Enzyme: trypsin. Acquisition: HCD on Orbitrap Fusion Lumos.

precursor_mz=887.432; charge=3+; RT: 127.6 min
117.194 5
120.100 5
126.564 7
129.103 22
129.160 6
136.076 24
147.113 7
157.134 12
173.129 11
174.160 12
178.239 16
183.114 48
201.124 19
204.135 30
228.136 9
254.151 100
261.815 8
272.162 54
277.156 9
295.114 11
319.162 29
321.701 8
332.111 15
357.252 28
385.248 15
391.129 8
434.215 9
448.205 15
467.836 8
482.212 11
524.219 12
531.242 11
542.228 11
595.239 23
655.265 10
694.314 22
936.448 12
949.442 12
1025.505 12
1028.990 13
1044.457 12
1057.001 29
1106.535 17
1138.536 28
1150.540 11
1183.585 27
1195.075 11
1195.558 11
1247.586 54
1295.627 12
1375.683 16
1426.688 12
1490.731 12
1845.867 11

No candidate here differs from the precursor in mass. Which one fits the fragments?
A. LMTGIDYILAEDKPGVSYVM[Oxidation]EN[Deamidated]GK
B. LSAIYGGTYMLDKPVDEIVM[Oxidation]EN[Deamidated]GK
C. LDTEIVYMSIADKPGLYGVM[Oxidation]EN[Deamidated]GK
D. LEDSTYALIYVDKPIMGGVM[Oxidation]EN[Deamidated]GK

Selected: B, LSAIYGGTYMLDKPVDEIVM[Oxidation]EN[Deamidated]GK. b and y ions matched to peaks: 6 for A, 18 for B, 6 for C and 6 for D.

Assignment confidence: very strong, 99%
Fragment annotation:
- 254.151: b3-H2O
- 1247.586: y11
- 272.162: b3
- 183.114: b2-H2O
- 204.135: y2
- 319.162: y3
- 1057.001: y19²⁺
- 357.252: a4
- 1138.536: y20²⁺
- 1183.585: y11-CH4SO
- 136.076: Imm-Y
- 595.239: y5
- 129.103: y1-H2O
- 694.314: y6
- 201.124: b2
- 1106.535: y20-CH4SO²⁺
- 1375.683: y12
- 385.248: b4
- 448.205: y4
- 949.442: y16²⁺
- 936.448: y8
- 1490.731: y13
- 173.129: a2
- 1195.075: y21²⁺
- 531.242: y5-CH4SO
- 1150.540: y10
- 295.114: YM internal
- 277.156: IY internal
- 147.113: y1